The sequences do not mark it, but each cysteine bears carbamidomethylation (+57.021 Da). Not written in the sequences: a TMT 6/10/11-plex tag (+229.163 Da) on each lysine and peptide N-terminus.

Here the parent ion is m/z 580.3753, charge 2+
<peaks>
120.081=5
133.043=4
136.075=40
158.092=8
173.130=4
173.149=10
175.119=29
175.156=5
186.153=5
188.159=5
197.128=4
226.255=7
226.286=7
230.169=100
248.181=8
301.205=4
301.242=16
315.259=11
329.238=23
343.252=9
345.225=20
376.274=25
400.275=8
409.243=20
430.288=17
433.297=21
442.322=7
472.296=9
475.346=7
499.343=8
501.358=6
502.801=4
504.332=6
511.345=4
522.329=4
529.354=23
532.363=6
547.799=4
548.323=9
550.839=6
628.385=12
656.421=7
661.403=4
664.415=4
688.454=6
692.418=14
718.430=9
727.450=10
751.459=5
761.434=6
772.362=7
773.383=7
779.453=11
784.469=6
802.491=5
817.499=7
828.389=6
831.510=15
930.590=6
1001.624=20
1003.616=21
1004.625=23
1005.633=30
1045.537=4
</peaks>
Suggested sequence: VLGEVGK
ID confidence: 0.99
Chemical formula: C47[13C]8H96N10[15N]2O14 | Calculated mass: 1158.7378 Da | Cleavages seen: 6 of 6 | Source protein: NK-tumor recognition protein (NKTR, P30414) | Species: Homo sapiens | Neutral mass: 1158.736 Da | Residues the ladder does not order: none
Matched peaks:
| m/z | ion |
|---|---|
| 230.17 | cleaved tag |
| 301.24 | a1 |
| 329.24 | b1 |
| 376.27 | y1 |
| 433.30 | y2 |
| 442.32 | b2 |
| 499.34 | b3 |
| 532.36 | y3 |
| 628.39 | b4 |
| 661.40 | y4 |
| 718.43 | y5 |
| 727.45 | b5 |
| 784.47 | b6 |
| 831.51 | y6 |

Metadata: Organism of origin: Homo sapiens. The protein sample was treated with trypsin for digestion. Which instrument and fragmentation? Orbitrap Fusion and HCD.